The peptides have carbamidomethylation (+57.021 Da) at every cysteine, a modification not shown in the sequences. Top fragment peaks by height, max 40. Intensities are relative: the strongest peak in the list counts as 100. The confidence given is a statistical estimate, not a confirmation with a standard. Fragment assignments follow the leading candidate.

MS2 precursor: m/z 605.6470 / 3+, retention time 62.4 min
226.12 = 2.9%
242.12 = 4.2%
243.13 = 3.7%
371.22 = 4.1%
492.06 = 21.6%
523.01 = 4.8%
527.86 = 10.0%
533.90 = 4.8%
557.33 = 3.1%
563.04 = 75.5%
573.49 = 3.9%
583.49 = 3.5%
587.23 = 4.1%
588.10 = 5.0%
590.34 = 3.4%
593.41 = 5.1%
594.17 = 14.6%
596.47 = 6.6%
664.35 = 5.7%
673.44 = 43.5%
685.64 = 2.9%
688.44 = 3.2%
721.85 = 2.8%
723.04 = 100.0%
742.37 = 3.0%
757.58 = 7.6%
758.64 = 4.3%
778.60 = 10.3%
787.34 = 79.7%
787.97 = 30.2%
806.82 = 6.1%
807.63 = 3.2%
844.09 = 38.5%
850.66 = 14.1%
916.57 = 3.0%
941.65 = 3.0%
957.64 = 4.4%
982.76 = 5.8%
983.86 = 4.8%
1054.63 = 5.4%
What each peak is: 723.04 y12²⁺ | 787.34 y13²⁺ | 563.04 y14³⁺ | 673.44 y11²⁺ | 844.09 y14²⁺ | 778.60 y13-H2O²⁺ | 523.01 y8²⁺ | 242.12 b3 | 371.22 b4 | 573.49 y9²⁺
ID: GALEVEATHINEEMK(+8)K(+8)
Estimated confidence: fairly confident, 90%
Calculated mass: 1813.9215 Da
Bond coverage: 6 of 15
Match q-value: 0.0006
Protein's organism: Staphylococcus aureus

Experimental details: Biological source: Staphylococcus aureus subsp. aureus str. Newman. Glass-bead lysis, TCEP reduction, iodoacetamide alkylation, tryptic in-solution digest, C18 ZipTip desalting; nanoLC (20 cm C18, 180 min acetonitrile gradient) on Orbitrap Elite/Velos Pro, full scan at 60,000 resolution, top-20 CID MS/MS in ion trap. Proteolytic enzyme: trypsin. Fragmentation by CID. The fragment scans are low resolution (about ±0.5 m/z).